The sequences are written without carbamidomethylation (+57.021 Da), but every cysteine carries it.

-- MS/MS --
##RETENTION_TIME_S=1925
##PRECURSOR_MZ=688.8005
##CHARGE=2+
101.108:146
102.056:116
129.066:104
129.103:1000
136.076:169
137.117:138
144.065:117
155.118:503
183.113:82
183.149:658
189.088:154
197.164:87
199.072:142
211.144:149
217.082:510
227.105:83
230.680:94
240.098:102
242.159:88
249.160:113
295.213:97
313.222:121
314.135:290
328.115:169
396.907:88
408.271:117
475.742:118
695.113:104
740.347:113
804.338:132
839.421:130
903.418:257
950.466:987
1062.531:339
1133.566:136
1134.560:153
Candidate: DTEQVDNWM(+15.99)SK(+8.01)
Posterior probability: 80%
Other candidates: DTEQVDNW(+15.99)MSK(+8.01) (5%)
Neutral mass: 1375.586 Da
Ions assigned (top candidate):
102.056: Imm-E
137.117: y1-H2O
189.088: a2
199.072: b2-H2O
217.082: b2
242.159: y2
328.115: b3-H2O
740.347: y6-CH4SO
804.338: y6
903.418: y7

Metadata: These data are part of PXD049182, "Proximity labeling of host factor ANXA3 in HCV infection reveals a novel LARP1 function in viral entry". The protease here was trypsin. These are HCD spectra acquired on Q Exactive.